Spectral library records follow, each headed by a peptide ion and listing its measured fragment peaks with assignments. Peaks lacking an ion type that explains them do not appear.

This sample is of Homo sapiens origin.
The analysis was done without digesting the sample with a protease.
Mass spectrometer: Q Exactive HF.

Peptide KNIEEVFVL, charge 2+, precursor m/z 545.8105
120.081 : 22% [F immonium]
132.102 : 14% [y1+]
219.150 : 3% [int(VF-CO)]
231.171 : 12% [y2+]
243.135 : 3% [int(IE)]
247.145 : 4% [int(VF)]
485.273 : 2% [b4+]
614.317 : 11% [b5+]
685.390 : 3% [a6+]
695.374 : 2% [b6-H2O+]
713.386 : 57% [b6+]
832.460 : 9% [a7+]
842.443 : 4% [b7-H2O+]
843.430 : 6% [b7-NH3+]
860.454 : 100% [b7+]
931.528 : 4% [a8+]
942.501 : 2% [b8-NH3+]
959.523 : 26% [b8+]
Assignment confidence: firm

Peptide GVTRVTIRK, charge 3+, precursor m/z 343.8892
129.103 : 36% [a2+]
130.087 : 1% [y1-NH3+]
147.113 : 1% [y1+]
157.098 : 2% [b2+]
258.157 : 2% [int(TR)]
286.188 : 1% [y2-NH3+]
303.215 : 1% [y2+]
324.883 : 1% [y8+++]
414.247 : 2% [b4+]
416.299 : 2% [y3+]
428.281 : 2% [y7-H2O++]
517.347 : 5% [y4+]
599.389 : 1% [y5-NH3+]
616.416 : 7% [y5+]
755.490 : 3% [y6-NH3+]
772.517 : 4% [y6+]
856.538 : 17% [y7-NH3+]
873.565 : 100% [y7+]
883.549 : 1% [b8+]
972.633 : 5% [y8+]
Assignment confidence: firm

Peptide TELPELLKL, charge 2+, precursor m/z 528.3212
203.103 : 25% [a2+]
231.098 : 62% [b2+]
260.198 : 8% [y2+]
340.188 : 11% [int(ELP)]
344.183 : 8% [b3+]
373.282 : 3% [y3+]
453.272 : 11% [int(LPEL)]
486.366 : 3% [y4+]
581.368 : 8% [int(PELLK)]
615.409 : 5% [y5+]
694.452 : 8% [y6-H2O+]
712.463 : 100% [y6+]
825.548 : 53% [y7+]
Assignment confidence: firm

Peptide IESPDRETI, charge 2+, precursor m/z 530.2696
215.140 : 22% [a2+]
243.135 : 31% [b2+]
365.691 : 6% [y6++]
730.375 : 30% [y6+]
799.396 : 7% [y7-H2O+]
817.408 : 100% [y7+]
928.440 : 12% [b8+]
946.450 : 33% [y8+]
Assignment confidence: firm